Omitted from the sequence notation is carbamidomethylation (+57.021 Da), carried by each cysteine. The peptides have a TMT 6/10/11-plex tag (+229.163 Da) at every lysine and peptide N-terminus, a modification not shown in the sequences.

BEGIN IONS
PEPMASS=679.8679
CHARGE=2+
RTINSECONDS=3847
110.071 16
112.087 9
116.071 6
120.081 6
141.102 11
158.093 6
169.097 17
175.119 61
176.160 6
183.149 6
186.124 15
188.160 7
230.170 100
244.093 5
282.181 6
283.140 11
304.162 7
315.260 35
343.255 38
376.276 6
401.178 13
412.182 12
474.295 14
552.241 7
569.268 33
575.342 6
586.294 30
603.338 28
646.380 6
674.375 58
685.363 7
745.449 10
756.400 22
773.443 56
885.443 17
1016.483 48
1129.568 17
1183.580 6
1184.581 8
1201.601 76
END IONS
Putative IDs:
1. IMEAVPANER	99%
Modifications: only the fixed ones | Elemental formula: C55[13C]4H100N15[15N]O18S | Monoisotopic mass: 1357.7227 Da | Mass error: -1.1 ppm | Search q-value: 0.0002 | Protein: Metallo-beta-lactamase domain-containing protein (Synpcc7942_0937, Q31PQ2) | Position in protein: 214-223 | Taxon: Synechococcus elongatus | Observed mass: 1357.721 Da | Residues the ladder does not order: P6-N8
Ions assigned: 230.170: tag ion; 175.119: y1; 674.375: b4; 773.443: b5; 1016.483: y9; 343.255: b1; 315.260: a1; 569.268: y5-NH3; 586.294: y5; 603.338: b3; 756.400: y7; 885.443: y8; 169.097: int(PA); 474.295: b2; 401.178: y3-NH3; 412.182: int(PANE); 283.140: int(PAN); 141.102: int(PA-CO); 745.449: a5; 112.087: imm. R-NH3; 685.363: y6; 304.162: y2; 158.093: y1-NH3; 646.380: a4; 575.342: a3; 244.093: int(NE)

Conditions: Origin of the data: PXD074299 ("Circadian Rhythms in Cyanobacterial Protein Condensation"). The biological material was derived from Synechococcus elongatus PCC 7942 = FACHB-805. The sample: strain: PCC 7942; time: dawn; extract: soluble supernatant fraction. The peptides come from proteins digested with trypsin. Instrument = Orbitrap Fusion Lumos; fragmentation = HCD.